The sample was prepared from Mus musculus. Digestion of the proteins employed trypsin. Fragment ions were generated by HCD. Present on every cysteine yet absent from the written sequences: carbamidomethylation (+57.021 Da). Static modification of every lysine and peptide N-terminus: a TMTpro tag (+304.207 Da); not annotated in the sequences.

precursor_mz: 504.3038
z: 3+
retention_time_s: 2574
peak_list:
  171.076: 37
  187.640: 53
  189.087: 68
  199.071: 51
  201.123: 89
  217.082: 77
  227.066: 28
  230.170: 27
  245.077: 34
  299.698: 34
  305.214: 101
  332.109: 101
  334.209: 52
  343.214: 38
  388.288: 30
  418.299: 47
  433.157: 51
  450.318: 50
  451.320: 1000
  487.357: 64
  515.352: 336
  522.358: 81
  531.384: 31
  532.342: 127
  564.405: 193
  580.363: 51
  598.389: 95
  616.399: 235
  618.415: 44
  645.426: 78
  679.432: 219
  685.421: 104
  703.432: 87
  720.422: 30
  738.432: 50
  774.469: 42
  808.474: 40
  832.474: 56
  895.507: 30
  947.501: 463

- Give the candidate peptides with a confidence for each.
  PITSEDIK - very high

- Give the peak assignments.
  - 171.076: internal-TS-H2O
- 189.087: internal-TS
- 199.071: internal-SE-H2O
- 217.082: internal-SE
- 227.066: internal-ED-H2O
- 245.077: internal-ED
- 305.214: intact tag
- 332.109: internal-SED
- 433.157: internal-TSED
- 451.320: y1+
- 487.357: a2+
- 515.352: b2+
- 564.405: y2+
- 598.389: b3-H2O+
- 616.399: b3+
- 679.432: y3+
- 685.421: b4-H2O+
- 703.432: b4+
- 808.474: y4+
- 832.474: b5+
- 895.507: y5+
- 947.501: b6+

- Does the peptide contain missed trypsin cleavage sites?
  It has none.

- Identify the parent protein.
  ATP-dependent 6-phosphofructokinase, muscle type (Pfkm, P47857), residues 273 to 280.

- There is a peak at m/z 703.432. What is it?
  mz=703.432; ion=b4+; description=the first 4 residues (PITS), charge 1+